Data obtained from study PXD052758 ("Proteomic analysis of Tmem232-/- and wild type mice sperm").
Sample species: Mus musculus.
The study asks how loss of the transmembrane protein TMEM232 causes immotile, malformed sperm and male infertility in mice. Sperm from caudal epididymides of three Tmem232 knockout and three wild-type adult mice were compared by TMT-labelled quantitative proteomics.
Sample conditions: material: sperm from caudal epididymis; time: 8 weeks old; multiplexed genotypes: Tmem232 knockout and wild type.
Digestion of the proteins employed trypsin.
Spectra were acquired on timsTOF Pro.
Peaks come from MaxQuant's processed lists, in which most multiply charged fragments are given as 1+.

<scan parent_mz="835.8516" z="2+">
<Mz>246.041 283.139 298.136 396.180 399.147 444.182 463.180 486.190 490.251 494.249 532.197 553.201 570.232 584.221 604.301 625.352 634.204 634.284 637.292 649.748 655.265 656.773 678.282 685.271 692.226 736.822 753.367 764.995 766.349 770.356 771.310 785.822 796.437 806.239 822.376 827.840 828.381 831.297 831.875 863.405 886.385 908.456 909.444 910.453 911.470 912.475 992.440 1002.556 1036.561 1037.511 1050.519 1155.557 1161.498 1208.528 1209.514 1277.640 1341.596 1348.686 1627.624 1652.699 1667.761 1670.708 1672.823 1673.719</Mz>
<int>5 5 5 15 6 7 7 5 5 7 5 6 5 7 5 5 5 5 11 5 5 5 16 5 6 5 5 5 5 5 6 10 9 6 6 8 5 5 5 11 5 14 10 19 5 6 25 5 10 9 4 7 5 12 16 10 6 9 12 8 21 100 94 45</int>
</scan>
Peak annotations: 992.440 is y8, 678.282 is y11^2+, 1208.528 is y10, 863.405 is y7, 463.180 is b4, 532.197 is b5-H2O, 604.301 is y5, 298.136 is b3-H2O
Interpretation: TVDM(ox)SEEMQQDSVR, probability 90%
Modifications: oxidation on M4; Error: -2.2 ppm; Explained intensity: 12%; Protein match: Dynein light chain (BC048507, Q80ZS7); Location: 10-23; Species: Mus musculus; Measured neutral mass: 1669.689 Da